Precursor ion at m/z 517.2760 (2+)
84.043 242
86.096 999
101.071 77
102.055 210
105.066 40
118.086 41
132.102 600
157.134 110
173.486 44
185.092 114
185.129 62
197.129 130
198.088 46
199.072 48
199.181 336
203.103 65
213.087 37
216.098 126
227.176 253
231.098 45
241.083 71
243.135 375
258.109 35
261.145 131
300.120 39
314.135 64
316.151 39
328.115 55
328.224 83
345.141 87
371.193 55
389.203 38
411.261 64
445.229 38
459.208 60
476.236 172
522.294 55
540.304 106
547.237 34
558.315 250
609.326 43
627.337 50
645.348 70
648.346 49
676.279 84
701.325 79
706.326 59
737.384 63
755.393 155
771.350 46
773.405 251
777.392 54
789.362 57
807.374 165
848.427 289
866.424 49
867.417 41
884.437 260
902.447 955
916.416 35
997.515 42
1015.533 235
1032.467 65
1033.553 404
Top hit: LLTTESQEL [confident, 99%]
PTMs: none
Molecular formula: C44H76N10O18
Error: +3.4 ppm
Matched intensity: 71%
Backbone bonds with an ion: 6 of 8
Species: Homo sapiens
Order not fixed by the main ion series: T4-E5
Fragment assignments: immonium L/I 86.096 | immonium Q 101.071 | immonium E 102.055 | y1 132.102 | TT-H2O internal 185.092 | SQ-H2O internal 198.088 | a2 199.181 | TT internal 203.103 | TE-H2O internal 213.087 | SQ internal 216.098 | b2 227.176 | TE internal 231.098 | y2-H2O 243.135 | QE internal 258.109 | y2 261.145 | b3 328.224 | ESQ internal 345.141 | y3-H2O 371.193 | y3 389.203 | b4-H2O 411.261 | LTTE internal 445.229 | y4-NH3 459.208 | y4 476.236 | b5-H2O 540.304 | b5 558.315 | b6-H2O 627.337 | b6 645.348 | y6 706.326 | b7-H2O 755.393 | b7 773.405 | y7-H2O 789.362 | y7 807.374 | b8-H2O 884.437 | b8 902.447

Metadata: Organism(s): Homo sapiens. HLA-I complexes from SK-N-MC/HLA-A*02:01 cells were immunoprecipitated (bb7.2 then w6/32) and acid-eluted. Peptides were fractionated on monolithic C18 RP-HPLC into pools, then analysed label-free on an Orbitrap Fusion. The sample: run type: fraction series; strain: SK-N-MC expressing HLA-A*02:01; material: cells; health: Ewing sarcoma; treatment: untreated; extract: HLA class I peptides (bb7.2 immunoprecipitation); fraction: 7. Sample preparation did not include digestion with a protease. Measurements were performed with Orbitrap Fusion as the instrument.